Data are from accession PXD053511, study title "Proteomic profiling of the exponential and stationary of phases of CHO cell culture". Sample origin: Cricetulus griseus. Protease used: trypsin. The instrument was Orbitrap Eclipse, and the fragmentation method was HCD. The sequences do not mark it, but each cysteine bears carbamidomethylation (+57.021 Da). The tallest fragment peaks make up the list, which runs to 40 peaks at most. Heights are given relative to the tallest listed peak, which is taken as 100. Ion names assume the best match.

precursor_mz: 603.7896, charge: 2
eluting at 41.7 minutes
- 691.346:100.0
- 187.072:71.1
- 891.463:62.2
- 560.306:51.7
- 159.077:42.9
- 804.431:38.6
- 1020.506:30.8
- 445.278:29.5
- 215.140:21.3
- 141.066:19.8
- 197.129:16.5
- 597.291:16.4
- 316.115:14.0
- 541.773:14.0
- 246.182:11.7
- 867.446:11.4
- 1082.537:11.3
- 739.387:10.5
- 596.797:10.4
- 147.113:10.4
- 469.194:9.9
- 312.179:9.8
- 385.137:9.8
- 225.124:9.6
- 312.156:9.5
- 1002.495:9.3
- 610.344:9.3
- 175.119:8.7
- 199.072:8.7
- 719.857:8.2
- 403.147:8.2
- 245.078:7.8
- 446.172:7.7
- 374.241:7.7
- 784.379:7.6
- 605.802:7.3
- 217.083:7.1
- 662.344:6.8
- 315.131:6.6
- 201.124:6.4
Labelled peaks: [(691.346, "y6+"), (187.072, "b2+"), (891.463, "y8+"), (560.306, "y5+"), (159.077, "a2+"), (804.431, "y7+"), (1020.506, "y9+"), (445.278, "y4+"), (316.115, "b3+"), (246.182, "y2+"), (147.113, "y1+"), (385.137, "b4-H2O+"), (1002.495, "y9-H2O+"), (199.072, "int(ES-H2O)"), (403.147, "b4+"), (446.172, "int(MDAQ)"), (374.241, "y3+"), (217.083, "int(ES)"), (315.131, "int(DAQ)"), (201.124, "int(SL)")]
Interpretation: GEESLMDAQVK (almost certain)
Modified residues: none | Chemical formula: C49H83N13O20S | Calculated mass: 1205.5598 Da | Mass error: +4.0 ppm | Cleavages seen: 9 of 10 | Stretches of unproven order: G1-E2
Likely co-fragmented peptide: ELEDLQSQQENALHR [z=3] - y1+ 175.119, y2+ 312.179, y5+ 610.344, y6+ 739.387, y7+ 867.446, y9+ 1082.537